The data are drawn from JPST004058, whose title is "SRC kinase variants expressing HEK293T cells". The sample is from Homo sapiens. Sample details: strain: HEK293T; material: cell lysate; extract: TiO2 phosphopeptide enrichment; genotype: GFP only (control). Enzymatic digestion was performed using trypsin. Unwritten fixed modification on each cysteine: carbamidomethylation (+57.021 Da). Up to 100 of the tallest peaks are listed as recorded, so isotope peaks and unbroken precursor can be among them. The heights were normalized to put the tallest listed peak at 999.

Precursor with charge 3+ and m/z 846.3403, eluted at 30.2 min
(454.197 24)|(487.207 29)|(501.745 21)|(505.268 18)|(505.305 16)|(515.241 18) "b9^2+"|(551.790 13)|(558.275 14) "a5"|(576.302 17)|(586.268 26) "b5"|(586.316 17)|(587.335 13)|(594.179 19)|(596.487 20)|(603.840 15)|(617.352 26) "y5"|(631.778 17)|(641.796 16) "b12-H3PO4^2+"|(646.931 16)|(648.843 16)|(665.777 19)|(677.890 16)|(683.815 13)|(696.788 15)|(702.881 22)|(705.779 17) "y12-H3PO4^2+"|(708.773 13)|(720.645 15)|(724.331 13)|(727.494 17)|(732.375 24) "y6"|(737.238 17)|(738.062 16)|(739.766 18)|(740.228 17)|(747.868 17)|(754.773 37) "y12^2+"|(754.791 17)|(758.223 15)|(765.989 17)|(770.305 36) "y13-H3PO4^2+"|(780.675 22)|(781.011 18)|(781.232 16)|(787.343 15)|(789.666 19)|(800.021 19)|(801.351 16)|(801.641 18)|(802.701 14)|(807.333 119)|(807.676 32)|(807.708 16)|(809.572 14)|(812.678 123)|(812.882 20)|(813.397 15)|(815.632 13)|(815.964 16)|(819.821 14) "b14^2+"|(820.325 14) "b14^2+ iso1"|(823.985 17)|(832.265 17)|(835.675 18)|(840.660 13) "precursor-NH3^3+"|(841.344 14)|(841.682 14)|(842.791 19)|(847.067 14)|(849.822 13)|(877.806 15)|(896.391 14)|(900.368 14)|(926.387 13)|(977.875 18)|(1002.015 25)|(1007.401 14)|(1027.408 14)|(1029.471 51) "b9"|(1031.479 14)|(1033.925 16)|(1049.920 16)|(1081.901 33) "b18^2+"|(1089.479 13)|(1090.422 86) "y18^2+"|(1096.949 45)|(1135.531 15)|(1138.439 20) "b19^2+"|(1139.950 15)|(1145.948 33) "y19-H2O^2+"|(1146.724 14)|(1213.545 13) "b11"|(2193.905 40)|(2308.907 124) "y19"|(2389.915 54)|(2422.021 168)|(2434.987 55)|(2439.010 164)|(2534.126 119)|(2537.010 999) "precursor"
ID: VEEDLKADEPSS[+79.9663]EES[+79.9663]DLEIDK (80%); alternatively VEEDLKADEPS[+79.9663]SEES[+79.9663]DLEIDK (15%)
The doubt is over which residue is modified.